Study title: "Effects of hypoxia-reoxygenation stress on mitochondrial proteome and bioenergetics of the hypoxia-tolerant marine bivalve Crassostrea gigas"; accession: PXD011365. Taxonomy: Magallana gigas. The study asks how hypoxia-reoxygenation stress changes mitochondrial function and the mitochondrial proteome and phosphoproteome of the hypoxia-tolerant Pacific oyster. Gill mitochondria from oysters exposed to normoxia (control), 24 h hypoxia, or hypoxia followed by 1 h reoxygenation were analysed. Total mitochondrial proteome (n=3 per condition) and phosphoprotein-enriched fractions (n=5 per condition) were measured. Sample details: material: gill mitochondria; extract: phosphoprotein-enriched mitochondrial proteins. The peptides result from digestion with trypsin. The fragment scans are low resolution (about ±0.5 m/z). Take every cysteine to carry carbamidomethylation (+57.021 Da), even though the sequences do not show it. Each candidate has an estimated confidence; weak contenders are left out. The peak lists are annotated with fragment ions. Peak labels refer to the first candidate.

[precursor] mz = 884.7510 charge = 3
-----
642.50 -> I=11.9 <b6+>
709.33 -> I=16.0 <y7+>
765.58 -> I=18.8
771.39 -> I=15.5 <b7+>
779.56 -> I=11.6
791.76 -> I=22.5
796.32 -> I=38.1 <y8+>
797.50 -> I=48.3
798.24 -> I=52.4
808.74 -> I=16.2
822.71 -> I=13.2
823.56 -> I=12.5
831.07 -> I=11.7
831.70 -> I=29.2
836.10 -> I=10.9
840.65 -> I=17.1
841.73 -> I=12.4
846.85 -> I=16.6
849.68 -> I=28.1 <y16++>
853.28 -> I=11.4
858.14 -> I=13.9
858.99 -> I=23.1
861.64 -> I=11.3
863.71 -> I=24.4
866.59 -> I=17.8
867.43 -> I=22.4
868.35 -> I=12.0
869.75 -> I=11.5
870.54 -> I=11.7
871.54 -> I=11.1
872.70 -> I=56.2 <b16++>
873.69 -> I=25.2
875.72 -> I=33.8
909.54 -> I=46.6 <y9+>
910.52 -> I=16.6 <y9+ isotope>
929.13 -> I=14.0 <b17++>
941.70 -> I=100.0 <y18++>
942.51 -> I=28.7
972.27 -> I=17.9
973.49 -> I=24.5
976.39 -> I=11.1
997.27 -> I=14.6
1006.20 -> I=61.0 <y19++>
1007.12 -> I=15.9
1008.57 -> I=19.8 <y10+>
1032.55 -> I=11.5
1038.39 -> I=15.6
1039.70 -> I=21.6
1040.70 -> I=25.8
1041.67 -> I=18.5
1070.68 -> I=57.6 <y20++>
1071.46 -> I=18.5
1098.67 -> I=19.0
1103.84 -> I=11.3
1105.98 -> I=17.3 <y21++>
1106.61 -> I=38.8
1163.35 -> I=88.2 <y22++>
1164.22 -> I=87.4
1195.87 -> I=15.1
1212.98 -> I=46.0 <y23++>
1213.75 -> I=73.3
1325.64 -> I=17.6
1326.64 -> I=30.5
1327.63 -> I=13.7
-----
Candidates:
  LNVDAEEPSEDMKDAVLSSFAAEGK, probability 0.99
Chemical formula: C112H178N28O44S
Monoisotopic mass: 2651.2272 Da
Precursor mass error: +1.5 ppm
Intensity explained: 38%
Source protein: Ubiquitin-like domain-containing protein (A0A8W8HN21)
Observed mass: 2651.231 Da
Order not shown by the fragments: L1-N2, P8-S9, E10-A15, S19-K25